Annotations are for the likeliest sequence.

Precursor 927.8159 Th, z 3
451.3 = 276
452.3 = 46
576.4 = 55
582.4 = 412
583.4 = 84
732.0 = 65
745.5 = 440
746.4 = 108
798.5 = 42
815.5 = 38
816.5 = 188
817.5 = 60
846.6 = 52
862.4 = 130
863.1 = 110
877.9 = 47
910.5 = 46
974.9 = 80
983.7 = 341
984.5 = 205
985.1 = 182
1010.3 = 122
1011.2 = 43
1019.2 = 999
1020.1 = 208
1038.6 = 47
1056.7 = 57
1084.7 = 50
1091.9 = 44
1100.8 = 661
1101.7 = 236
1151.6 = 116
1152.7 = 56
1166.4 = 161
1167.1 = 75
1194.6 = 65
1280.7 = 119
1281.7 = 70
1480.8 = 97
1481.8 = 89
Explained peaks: 451.3 [y1]; 452.3 [y1 13C]; 576.4 [b7 2+]; 582.4 [y2]; 583.4 [y2 13C]; 732.0 [b10-H2O 2+]; 745.5 [y3]; 746.4 [y3 13C]; 798.5 [y4-H2O]; 816.5 [y4]; 817.5 [y4 13C]; 862.4 [b12 2+]; 910.5 [b5]; 983.7 [b14 2+]; 1010.3 [y14 2+]; 1019.2 [b15 2+]; 1038.6 [b6]; 1100.8 [b16 2+]; 1151.6 [b7]; 1152.7 [b7 13C]; 1166.4 [b17 2+]; 1280.7 [b8]; 1281.7 [b8 13C]; 1480.8 [b10]; 1481.8 [b10 13C]
Best hit: (+304.21)-TDLEM(+15.99)QIESLNEELAYMK(+304.21)
Confidence: 99%
Other candidates: none close
Mods: a TMTpro tag on the N-terminus, oxidation on M5 and a TMTpro tag on K18
Error: +5.4 ppm
Matched intensity: 76%
Cleavages seen: 11 of 17
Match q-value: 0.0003
Residues the ladder does not order: T1-E4, S9-L10, N11-E12, E13-L14

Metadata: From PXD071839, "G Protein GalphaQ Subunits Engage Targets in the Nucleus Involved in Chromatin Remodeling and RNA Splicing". The sample was prepared from Homo sapiens. Sample details: strain: HEK293A; material: cells; extract: streptavidin pulldown of biotinylated proteins; multiplexed conditions: Galphaq(Q209L)-TurboID, Galphaq(wild type)-TurboID, TurboID-CaaX control. Protease used: trypsin. Fragmentation was carried out by CID, with Orbitrap Fusion as the instrument. The fragment scans are low resolution (about ±0.5 m/z).